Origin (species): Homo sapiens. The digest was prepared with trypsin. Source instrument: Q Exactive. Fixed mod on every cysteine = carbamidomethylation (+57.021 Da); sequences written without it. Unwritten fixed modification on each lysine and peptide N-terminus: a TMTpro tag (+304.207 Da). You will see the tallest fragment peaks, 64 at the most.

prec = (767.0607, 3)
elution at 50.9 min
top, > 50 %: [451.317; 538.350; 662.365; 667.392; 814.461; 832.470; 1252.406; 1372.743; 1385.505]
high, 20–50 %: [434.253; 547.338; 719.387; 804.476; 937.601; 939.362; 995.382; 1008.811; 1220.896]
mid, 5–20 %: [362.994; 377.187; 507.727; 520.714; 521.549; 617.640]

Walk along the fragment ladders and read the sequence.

From precursor m/z 767.0607 and charge 3+, the neutral mass comes to 2298.160 Da.

y ladder (C-terminus first), start = water + proton (19.018):
y1 451.317: +432.299 = K(+304.21)
y2 538.350: +87.033 = S
y3 667.392: +129.042 = E
y4 814.461: +147.069 = F
From the last y ion up to MH+: 1484.71 = a stretch that the mass alone does not identify

The b-ion series, read from the N-terminus, with a start of 1.007 (one proton):
b1 434.253: +433.246 = E with the terminal +304.21
b2 547.338: +113.085 = L/I
b3 662.365: +115.027 = maybe D
b4 719.387: +57.022 = G
b5 832.470: +113.083 = L/I

The complement of y 814.461 lies 653.24 from b 832.470: a stretch that the mass alone does not identify

Partial sequence: EL<gap 115.027>GL<gap 653.24>FESK. Each L may be isoleucine.

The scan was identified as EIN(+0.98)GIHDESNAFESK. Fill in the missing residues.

N(+0.98) weighs 115.027, for the gap of 115.027.
HDESNA weighs 653.241, for the gap of 653.24.
The peptide's calculated mass is 2298.163 Da.

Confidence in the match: 99%
Fragment annotation: y3+ at 667.392, y4+ at 814.461, y2+ at 538.350, b3+ at 662.365, b5+ at 832.470, y1+ at 451.317, b4+ at 719.387, a5+ at 804.476, b1+ at 434.253, b2+ at 547.338